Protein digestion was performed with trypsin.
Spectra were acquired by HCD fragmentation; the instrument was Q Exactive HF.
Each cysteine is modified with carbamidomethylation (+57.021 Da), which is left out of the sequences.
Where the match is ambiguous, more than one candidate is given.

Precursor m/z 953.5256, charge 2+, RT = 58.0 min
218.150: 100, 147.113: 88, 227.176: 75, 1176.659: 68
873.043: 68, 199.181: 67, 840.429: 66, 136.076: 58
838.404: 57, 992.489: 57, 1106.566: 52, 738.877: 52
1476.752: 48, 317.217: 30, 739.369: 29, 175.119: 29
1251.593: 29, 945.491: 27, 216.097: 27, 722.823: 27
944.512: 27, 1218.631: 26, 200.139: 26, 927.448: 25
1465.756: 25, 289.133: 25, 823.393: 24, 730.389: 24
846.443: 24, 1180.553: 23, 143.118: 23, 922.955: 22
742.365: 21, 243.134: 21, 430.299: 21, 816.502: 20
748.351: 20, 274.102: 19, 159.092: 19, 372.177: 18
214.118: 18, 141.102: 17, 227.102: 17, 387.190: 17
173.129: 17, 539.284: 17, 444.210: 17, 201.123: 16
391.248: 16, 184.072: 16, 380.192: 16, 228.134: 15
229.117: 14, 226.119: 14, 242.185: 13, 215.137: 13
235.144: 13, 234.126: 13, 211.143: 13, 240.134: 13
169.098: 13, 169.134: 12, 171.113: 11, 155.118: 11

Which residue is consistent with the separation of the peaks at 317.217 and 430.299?
A gap of 113.082 fits leucine or isoleucine (L/I), residue mass 113.084.

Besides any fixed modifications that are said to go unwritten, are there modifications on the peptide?
None to report.

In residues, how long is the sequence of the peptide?
16 residues.

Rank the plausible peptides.
  LLSQCKFDLLEELVAK, probability 0.99

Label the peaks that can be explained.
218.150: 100 y2+, 147.113: 88 y1+, 227.176: 75 b2+, 1176.659: 68 y10+
873.043: 68 none, 199.181: 67 a2+, 840.429: 66 y14++, 136.076: 58 none
838.404: 57 none, 992.489: 57 b8+, 1106.566: 52 none, 738.877: 52 b12++
1476.752: 48 b12+, 317.217: 30 y3+, 739.369: 29 none, 175.119: 29 none
1251.593: 29 none, 945.491: 27 none, 216.097: 27 SQ internal, 722.823: 27 none
944.512: 27 p-H2O++, 1218.631: 26 b10+, 200.139: 26 y2-H2O+, 927.448: 25 none
1465.756: 25 none, 289.133: 25 CK internal, 823.393: 24 none, 730.389: 24 b6+
846.443: 24 none, 1180.553: 23 none, 143.118: 23 VA-CO internal, 922.955: 22 none
742.365: 21 none, 243.134: 21 LE internal, 430.299: 21 y4+, 816.502: 20 none
748.351: 20 none, 274.102: 19 none, 159.092: 19 none, 372.177: 18 LEE internal
214.118: 18 none, 141.102: 17 none, 227.102: 17 none, 387.190: 17 none
173.129: 17 none, 539.284: 17 none, 444.210: 17 none, 201.123: 16 y2-NH3+
391.248: 16 none, 184.072: 16 none, 380.192: 16 none, 228.134: 15 none
229.117: 14 DL internal, 226.119: 14 none, 242.185: 13 none, 215.137: 13 none
235.144: 13 none, 234.126: 13 none, 211.143: 13 none, 240.134: 13 none
169.098: 13 none, 169.134: 12 none, 171.113: 11 VA internal, 155.118: 11 none

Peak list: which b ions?
b2, b6, b8, b10 and b12.

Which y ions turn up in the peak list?
y1, y2, y3, y4, y10 and y14.

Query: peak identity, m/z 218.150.
The identity of the m/z 218.150 peak is y2+: the last 2 residues (AK), charge 1+.